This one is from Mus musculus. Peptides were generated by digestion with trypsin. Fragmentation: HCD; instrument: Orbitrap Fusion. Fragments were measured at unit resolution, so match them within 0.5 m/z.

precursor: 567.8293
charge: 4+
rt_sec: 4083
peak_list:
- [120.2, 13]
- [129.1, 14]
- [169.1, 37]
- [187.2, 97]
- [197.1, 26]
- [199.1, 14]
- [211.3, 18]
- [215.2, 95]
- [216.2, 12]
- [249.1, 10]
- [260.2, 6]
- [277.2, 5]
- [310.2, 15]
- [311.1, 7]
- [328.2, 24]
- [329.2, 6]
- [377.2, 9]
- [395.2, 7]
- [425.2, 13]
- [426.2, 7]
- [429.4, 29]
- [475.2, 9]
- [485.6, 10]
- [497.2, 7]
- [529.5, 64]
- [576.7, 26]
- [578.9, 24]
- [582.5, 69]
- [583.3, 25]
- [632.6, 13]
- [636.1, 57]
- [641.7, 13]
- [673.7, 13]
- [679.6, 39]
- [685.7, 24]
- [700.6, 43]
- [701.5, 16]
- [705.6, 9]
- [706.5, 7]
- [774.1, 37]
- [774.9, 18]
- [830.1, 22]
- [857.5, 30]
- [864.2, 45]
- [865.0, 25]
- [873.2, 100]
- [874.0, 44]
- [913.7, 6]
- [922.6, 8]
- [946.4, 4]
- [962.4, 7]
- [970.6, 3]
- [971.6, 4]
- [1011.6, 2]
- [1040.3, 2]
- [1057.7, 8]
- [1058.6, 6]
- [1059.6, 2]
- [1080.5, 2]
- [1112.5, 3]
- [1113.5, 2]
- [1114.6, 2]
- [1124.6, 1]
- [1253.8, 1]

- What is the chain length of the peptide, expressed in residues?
  Peptide length = 20 residues.

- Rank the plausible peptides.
  TLLPVPTFENVSIPERSKLK - 99%

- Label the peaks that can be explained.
  - 120.2: immonium F
- 129.1: y1-H2O
- 187.2: a2
- 197.1: b2-H2O
- 215.2: b2
- 260.2: y2
- 310.2: b3-H2O
- 328.2: b3
- 425.2: b4
- 429.4: y7^2
- 475.2: y4
- 529.5: y9^2
- 578.9: y10^2
- 582.5: y15^3
- 636.1: y11^2
- 685.7: y18^3
- 700.6: y12^2
- 774.1: y13^2
- 857.5: y7
- 864.2: y15-H2O^2
- 873.2: y15^2
- 913.7: y16-H2O^2
- 922.6: y16^2
- 970.6: y8
- 1057.7: y9
- 1058.6: y9+i
- 1112.5: b10
- 1113.5: b10+i

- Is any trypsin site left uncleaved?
  It contains 2, located after R16 and K18.

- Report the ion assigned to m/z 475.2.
  The ion at m/z 475.2 is y4, corresponding to the last 4 residues (SKLK), charge 1+.

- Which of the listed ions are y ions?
  y2, y4, y7, y8, y9, y10, y11, y12, y13, y15, y16 and y18.

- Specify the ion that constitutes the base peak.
  What appears at m/z 873.2 is y15^2, namely the last 15 residues (PTFENVSIPERSKLK), charge 2+.